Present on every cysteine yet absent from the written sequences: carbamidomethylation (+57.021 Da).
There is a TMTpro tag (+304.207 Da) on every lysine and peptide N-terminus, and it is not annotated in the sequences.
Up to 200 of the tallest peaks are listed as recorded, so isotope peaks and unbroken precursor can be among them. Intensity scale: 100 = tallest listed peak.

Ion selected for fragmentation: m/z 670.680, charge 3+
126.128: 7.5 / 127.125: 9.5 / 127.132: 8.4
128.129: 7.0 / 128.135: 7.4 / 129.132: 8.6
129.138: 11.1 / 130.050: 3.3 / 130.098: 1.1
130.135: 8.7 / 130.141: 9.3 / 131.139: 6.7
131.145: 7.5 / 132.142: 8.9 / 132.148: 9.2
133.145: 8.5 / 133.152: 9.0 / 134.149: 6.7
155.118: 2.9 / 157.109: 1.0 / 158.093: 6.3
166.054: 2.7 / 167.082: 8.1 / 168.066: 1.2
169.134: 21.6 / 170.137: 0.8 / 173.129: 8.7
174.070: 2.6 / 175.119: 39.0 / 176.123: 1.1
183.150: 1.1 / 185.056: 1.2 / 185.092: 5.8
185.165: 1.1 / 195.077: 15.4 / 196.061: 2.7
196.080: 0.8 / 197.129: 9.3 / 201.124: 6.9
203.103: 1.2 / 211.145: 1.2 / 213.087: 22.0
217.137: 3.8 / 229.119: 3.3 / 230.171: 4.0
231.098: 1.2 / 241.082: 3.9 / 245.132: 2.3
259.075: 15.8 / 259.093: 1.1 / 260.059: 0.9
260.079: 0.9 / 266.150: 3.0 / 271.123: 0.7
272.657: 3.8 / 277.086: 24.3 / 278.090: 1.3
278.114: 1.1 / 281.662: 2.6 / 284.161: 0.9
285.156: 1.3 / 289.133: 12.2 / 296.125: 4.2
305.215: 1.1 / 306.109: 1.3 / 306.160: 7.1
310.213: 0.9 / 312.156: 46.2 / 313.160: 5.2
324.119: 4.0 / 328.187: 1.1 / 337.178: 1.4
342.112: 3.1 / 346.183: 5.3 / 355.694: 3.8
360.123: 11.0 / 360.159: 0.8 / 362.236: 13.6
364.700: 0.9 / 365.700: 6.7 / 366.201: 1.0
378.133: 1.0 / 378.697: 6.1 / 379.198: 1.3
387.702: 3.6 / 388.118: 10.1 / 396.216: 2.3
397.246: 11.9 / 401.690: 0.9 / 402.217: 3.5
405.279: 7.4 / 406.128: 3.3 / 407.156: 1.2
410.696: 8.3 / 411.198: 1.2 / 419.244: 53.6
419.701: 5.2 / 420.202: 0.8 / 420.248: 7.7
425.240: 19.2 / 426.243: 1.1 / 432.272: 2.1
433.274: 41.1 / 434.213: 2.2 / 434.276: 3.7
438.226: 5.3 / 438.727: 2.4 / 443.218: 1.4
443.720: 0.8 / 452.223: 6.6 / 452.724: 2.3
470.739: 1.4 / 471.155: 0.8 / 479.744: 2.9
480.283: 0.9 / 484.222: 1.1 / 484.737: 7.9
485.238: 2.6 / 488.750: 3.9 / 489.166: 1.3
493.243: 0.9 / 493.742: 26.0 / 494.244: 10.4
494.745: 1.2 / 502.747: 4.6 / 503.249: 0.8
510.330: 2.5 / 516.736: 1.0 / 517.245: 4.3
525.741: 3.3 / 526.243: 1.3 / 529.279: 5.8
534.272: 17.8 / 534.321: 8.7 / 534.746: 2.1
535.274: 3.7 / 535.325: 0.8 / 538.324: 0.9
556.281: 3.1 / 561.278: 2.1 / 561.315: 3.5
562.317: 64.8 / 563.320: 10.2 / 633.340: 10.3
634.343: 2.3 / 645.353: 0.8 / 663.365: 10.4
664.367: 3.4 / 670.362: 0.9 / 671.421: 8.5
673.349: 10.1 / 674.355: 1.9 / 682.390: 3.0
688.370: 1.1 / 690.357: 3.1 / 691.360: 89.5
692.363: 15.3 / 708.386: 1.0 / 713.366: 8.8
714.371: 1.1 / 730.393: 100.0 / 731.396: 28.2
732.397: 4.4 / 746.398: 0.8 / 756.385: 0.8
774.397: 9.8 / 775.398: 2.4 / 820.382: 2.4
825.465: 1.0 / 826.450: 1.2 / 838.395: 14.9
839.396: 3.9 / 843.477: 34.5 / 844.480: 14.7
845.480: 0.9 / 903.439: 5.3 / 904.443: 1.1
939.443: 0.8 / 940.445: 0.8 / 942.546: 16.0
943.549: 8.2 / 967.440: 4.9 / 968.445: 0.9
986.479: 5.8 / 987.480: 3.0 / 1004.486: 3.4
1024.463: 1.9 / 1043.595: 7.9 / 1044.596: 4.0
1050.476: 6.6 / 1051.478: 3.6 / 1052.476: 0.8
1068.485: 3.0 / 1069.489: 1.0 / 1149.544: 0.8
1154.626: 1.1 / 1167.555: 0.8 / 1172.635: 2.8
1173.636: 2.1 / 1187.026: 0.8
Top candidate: GAEEM[Oxidation]ETVIPVDIMR, probability 99%
Formula: C79[13C]7H145N19[15N]2O29S2 | Calculated mass: 2009.0134 Da | Share of listed intensity explained: 80% | Bonds covered: 14 of 14 | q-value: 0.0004 | From protein: Parkinson disease protein 7 homolog (Park7, O88767) | Location: 13-27 | Measured neutral mass: 2009.018 Da
Interpreted peaks: 126.128 = reporter ion | 127.125 = reporter ion | 127.132 = reporter ion | 128.129 = reporter ion | 128.135 = reporter ion | 129.132 = reporter ion | 129.138 = reporter ion | 130.135 = reporter ion | 130.141 = reporter ion | 131.139 = reporter ion | 131.145 = reporter ion | 132.142 = reporter ion | 132.148 = reporter ion | 133.145 = reporter ion | 133.152 = reporter ion | 134.149 = reporter ion | 157.109 = y1-18 | 158.093 = y1-17 | 169.134 = int(PV-28) | 170.137 = int(PV-28) iso1 | 173.129 = int(TV-28) | 175.119 = y1 | 176.123 = y1 iso1 | 183.150 = int(IP-28) | 197.129 = int(PV) | 201.124 = int(TV) | 203.103 = int(ET-28) | 211.145 = int(IP) | 213.087 = int(ET-18) | 217.137 = int(IM-28) | 229.119 = int(DI) | 231.098 = int(ET) | 241.082 = int(EE-18) | 245.132 = int(IM) | 259.075 = int(EM[Oxidation]-18) | 259.093 = int(EE) | 260.079 = int(EM[Oxidation]-18) iso1 | 277.086 = int(EM[Oxidation]) | 278.090 = int(EM[Oxidation]) iso1 | 289.133 = y2-17 | 305.215 = tag ion | 306.160 = y2 | 310.213 = int(VIP) | 312.156 = int(PVD) | 313.160 = int(PVD) iso1 | 328.187 = int(VDI) | 360.123 = int(M[Oxidation]ET-18) | 360.159 = int(DIM) | 362.236 = b1 | 365.700 = y6^2 | 366.201 = y6^2 iso1 | 378.133 = int(M[Oxidation]ET) | 388.118 = int(EEM[Oxidation]-18) | 402.217 = y3-17 | 405.279 = a2 | 406.128 = int(EEM[Oxidation]) | 419.244 = y3 | 420.248 = y3 iso1 | 425.240 = int(IPVD) | 426.243 = int(IPVD) iso1 | 433.274 = b2 | 434.276 = b2 iso1 | 517.245 = y4-17 | 534.272 = y4 | 534.321 = a3 | 535.274 = y4 iso1 | 535.325 = a3 iso1 | 556.281 = int(PVDIM) | 562.317 = b3 | 563.320 = b3 iso1 | 633.340 = y5 | 634.343 = y5 iso1 | 663.365 = a4 | 664.367 = a4 iso1 | 673.349 = b4-18 | 674.355 = b4-18 iso1 | 691.360 = b4 | 692.363 = b4 iso1 | 713.366 = y6-17 | 714.371 = y6-17 iso1 | 730.393 = y6 | 731.396 = y6 iso1 | 732.397 = y6 iso2 | 774.397 = b5-64 | 775.398 = b5-64 iso1 | 820.382 = b5-18 | 825.465 = y7-18 | 826.450 = y7-17 | 838.395 = b5 | 839.396 = b5 iso1 | 843.477 = y7 | 844.480 = y7 iso1 | 845.480 = y7 iso2 | 903.439 = b6-64 | 904.443 = b6-64 iso1 | 939.443 = a6 | 940.445 = a6 iso1 | 942.546 = y8 | 943.549 = y8 iso1 | 967.440 = b6 | 968.445 = b6 iso1 | 1004.486 = b7-64 | 1043.595 = y9 | 1044.596 = y9 iso1 | 1050.476 = b7-18 | 1051.478 = b7-18 iso1 | 1052.476 = b7-18 iso2 | 1068.485 = b7 | 1069.489 = b7 iso1 | 1149.544 = b8-18 | 1154.626 = y10-18 | 1167.555 = b8 | 1172.635 = y10 | 1173.636 = y10 iso1

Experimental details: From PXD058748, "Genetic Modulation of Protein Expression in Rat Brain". This one is from Rattus norvegicus. Sample details: material: whole brain. Protease: trypsin. Instrument = Orbitrap Fusion; fragmentation = HCD.